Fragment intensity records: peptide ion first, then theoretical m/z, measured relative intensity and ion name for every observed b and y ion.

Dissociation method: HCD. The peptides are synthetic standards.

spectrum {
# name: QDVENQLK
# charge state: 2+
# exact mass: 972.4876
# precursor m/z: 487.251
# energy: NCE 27
|Mass|Relative intensity (%)|Ion|
|---|---|---|
|147.113|36|y1|
|244.093|23|b2|
|260.197|23|y2|
|316.174|2|y5++|
|343.161|8|b3|
|365.708|17|y6++|
|388.255|12|y3|
|472.204|1|b4|
|502.298|69|y4|
|586.247|4|b5|
|631.341|100|y5|
|714.305|1|b6|
|730.409|51|y6|
|827.389|2|b7|
|845.436|29|y7|
}

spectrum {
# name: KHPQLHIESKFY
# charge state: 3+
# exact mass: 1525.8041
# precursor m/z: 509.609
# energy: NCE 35
|Mass|Relative intensity (%)|Ion|
|---|---|---|
|182.081|93|y1|
|266.161|63|b2|
|329.150|86|y2|
|371.211|19|b6++|
|393.705|2|y6++|
|427.753|2|b7++|
|457.245|14|y3|
|462.235|12|y7++|
|491.272|2|b4|
|518.777|7|y8++|
|535.791|26|b9++|
|544.277|21|y4|
|582.806|5|y9++|
|599.838|7|b10++|
|604.357|7|b5|
|631.332|100|y10++|
|673.319|19|y5|
|699.862|7|y11++|
|741.415|9|b6|
|786.403|14|y6|
|923.462|14|y7|
|983.542|2|b8|
|1036.546|9|y8|
}

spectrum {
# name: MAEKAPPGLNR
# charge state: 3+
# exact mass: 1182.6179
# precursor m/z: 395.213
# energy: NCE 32
|Mass|Relative intensity (%)|Ion|
|---|---|---|
|175.119|19|y1|
|203.085|13|b2|
|278.664|13|y5++|
|289.162|7|y2|
|314.660|2|b6++|
|327.190|45|y6++|
|332.127|4|b3|
|402.246|9|y3|
|426.756|5|y8++|
|459.267|53|y4|
|526.796|2|y10++|
|531.260|13|b5|
|556.320|98|y5|
|628.312|4|b6|
|653.373|100|y6|
|724.410|38|y7|
|852.505|6|y8|
}

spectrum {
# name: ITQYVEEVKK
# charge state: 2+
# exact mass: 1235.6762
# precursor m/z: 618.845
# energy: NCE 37
|Mass|Relative intensity (%)|Ion|
|---|---|---|
|147.113|33|y1|
|215.139|28|b2|
|275.208|53|y2|
|343.198|7|b3|
|366.219|5|y6++|
|374.276|29|y3|
|503.319|15|y4|
|506.261|4|b4|
|511.779|3|y8++|
|562.303|5|y9++|
|632.361|54|y5|
|731.430|58|y6|
|894.493|100|y7|
|1022.552|25|y8|
|1123.599|25|y9|
}

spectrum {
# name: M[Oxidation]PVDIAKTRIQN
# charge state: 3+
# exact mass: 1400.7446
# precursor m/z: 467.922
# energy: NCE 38
|Mass|Relative intensity (%)|Ion|
|---|---|---|
|133.061|61|y1|
|245.095|8|b2|
|261.119|6|y2|
|344.164|7|b3|
|374.203|3|y3|
|380.227|13|y6++|
|415.746|20|y7++|
|459.191|14|b4|
|472.288|15|y8++|
|529.801|16|y9++|
|530.305|27|y4|
|571.324|3|b10++|
|572.275|4|b5|
|627.862|9|y11++|
|631.352|100|y5|
|759.447|45|y6|
|830.484|35|y7|
|943.568|10|y8|
|1058.595|16|y9|
|1157.664|3|y10|
}

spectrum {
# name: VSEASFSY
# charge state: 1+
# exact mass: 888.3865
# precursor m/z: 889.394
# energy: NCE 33
|Mass|Relative intensity (%)|Ion|
|---|---|---|
|182.081|19|y1|
|187.108|49|b2|
|269.113|100|y2|
|316.150|50|b3|
|387.187|39|b4|
|416.182|18|y3|
|474.219|24|b5|
|574.251|9|y5|
|621.288|9|b6|
|708.320|7|b7|
}

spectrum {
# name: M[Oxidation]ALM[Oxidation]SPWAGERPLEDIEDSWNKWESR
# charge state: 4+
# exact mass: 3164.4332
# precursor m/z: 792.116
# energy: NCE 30
|Mass|Relative intensity (%)|Ion|
|---|---|---|
|175.119|22|y1|
|219.080|81|b2|
|262.151|41|y2|
|332.164|84|b3|
|391.194|16|y3|
|479.199|16|b4|
|503.249|3|y7++|
|546.765|41|y8++|
|566.231|6|b5|
|577.273|44|y4|
|604.278|16|y9++|
|668.799|12|y10++|
|705.368|16|y5|
|725.341|19|y11++|
|730.347|3|y17+++|
|749.354|12|y18+++|
|773.033|16|y19+++|
|819.411|31|y6|
|835.059|6|y20+++|
|858.890|3|b15++|
|867.410|100|y21+++|
|896.421|91|y22+++|
|945.433|59|y23+++|
|952.445|9|y15++|
|983.128|34|y24+++|
|1005.490|12|y7|
|1092.522|12|y8|
|1123.527|19|y18++|
|1159.046|19|y19++|
|1207.549|16|y9|
|1252.085|6|y20++|
|1336.592|12|y10|
|1344.128|12|y22++|
}

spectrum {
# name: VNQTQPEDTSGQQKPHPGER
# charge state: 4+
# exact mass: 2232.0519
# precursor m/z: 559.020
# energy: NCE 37
|Mass|Relative intensity (%)|Ion|
|---|---|---|
|175.119|11|y1|
|181.095|2|y3++|
|214.119|16|b2|
|229.622|6|y4++|
|342.177|9|b3|
|346.677|7|y6++|
|361.183|6|y3|
|378.532|2|y10+++|
|407.543|4|y11+++|
|410.725|5|y7++|
|458.236|60|y4|
|474.754|1|y8++|
|479.567|2|y13+++|
|554.933|26|y15+++|
|567.294|19|y10++|
|571.283|6|b5|
|592.615|3|b16+++|
|595.295|10|y5|
|610.810|24|y11++|
|661.334|23|y12++|
|692.347|100|y6|
|718.847|32|y13++|
|783.369|14|y14++|
|820.442|14|y7|
|831.895|50|y15++|
|888.419|2|b16++|
|946.448|2|y17++|
|948.501|7|y8|
|1076.560|2|y9|
|1133.581|4|y10|
|1220.613|2|y11|
}

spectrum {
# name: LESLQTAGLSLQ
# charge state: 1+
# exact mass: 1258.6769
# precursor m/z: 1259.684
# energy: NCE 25
|Mass|Relative intensity (%)|Ion|
|---|---|---|
|147.076|3|y1|
|243.134|3|b2|
|260.160|4|y2|
|330.166|6|b3|
|347.193|8|y3|
|443.250|4|b4|
|460.277|7|y4|
|517.298|9|y5|
|571.309|20|b5|
|588.335|36|y6|
|672.356|30|b6|
|689.383|55|y7|
|743.393|51|b7|
|800.415|60|b8|
|817.441|25|y8|
|913.499|100|b9|
|930.525|7|y9|
|1000.531|56|b10|
|1017.557|11|y10|
|1113.615|29|b11|
}

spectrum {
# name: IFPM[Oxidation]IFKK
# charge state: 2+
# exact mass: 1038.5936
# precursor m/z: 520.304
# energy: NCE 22
|Mass|Relative intensity (%)|Ion|
|---|---|---|
|147.113|3|y1|
|261.160|45|b2|
|390.228|100|y6++|
|463.762|15|y7++|
|779.448|74|y6|
|926.517|2|y7|
}

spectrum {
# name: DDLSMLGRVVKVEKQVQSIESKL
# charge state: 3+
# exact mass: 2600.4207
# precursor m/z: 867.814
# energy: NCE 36
|Mass|Relative intensity (%)|Ion|
|---|---|---|
|132.102|13|y1|
|231.061|72|b2|
|260.197|94|y2|
|344.145|64|b3|
|347.229|100|y3|
|431.177|59|b4|
|444.716|15|b8++|
|476.271|41|y4|
|562.218|12|b5|
|580.338|12|y10++|
|589.356|13|y5|
|644.859|7|y11++|
|657.366|52|b12++|
|676.388|34|y6|
|721.887|31|b13++|
|785.935|42|b14++|
|804.446|31|y7|
|849.964|57|b15++|
|888.424|26|b8|
|899.498|61|b16++|
|903.515|33|y8|
|963.527|28|b17++|
|987.493|38|b9|
|1007.044|38|b18++|
|1031.573|25|y9|
|1063.586|39|b19++|
|1086.561|94|b10|
|1128.107|51|b20++|
|1129.649|24|y20++|
|1159.668|28|y10|
|1171.623|33|b21++|
|1214.656|53|b11|
|1288.711|13|y11|
|1313.725|23|b12|
|1442.767|13|b13|
}